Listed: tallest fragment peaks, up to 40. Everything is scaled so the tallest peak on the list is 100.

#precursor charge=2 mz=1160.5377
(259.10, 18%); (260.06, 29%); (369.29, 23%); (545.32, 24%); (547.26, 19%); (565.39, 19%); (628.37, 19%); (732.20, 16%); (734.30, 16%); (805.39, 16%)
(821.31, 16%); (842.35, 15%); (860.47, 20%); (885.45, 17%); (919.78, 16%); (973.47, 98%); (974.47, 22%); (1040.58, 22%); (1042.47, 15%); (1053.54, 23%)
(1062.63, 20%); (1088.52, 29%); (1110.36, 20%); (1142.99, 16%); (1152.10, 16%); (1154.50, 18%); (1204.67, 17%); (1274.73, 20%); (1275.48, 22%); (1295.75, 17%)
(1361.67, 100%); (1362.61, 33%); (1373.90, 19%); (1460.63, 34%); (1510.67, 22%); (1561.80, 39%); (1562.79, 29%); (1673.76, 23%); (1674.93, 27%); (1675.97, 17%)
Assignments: 734.30 y6; 805.39 y7 +A; 973.47 y9 +PA; 1088.52 y10 +D; 1274.73 y12 +AD; 1361.67 y13 +S; 1460.63 y14 +V; 1561.80 y15 +T; 1674.93 y16 +L; 260.06 b2 +MQ; 545.32 b5 +VGE; 860.47 b8 +TLT; 628.37 b6-H2O; 842.35 b8-H2O; 1204.67 a12; 974.47 y9+i; 1362.61 y13+i; 1562.79 y15+i; 1675.97 y16+i
Ranked matches:
- MQVGETLTVSADDPAAEDDISR (very high)
Modifications: none
Theoretical neutral mass: 2319.0536 Da
Mass error: +3.1 ppm
Bond coverage: 11 of 21
Precursor neutral mass: 2319.061 Da
Order taken from the database: M1-Q2, V3-E5, A11-D12, P14-A15, E17-R22

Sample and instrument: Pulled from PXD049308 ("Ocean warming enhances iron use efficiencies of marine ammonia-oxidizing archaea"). Sample origin: Nitrosopumilus maritimus SCM1. Experimental condition: strain: SCM1; material: whole cells; medium: trace metal clean medium with 1 mM ammonia. The digest was prepared with trypsin. The mass spectrometer used for acquisition was Orbitrap Fusion. Expect fragment mass errors of up to 0.5 m/z.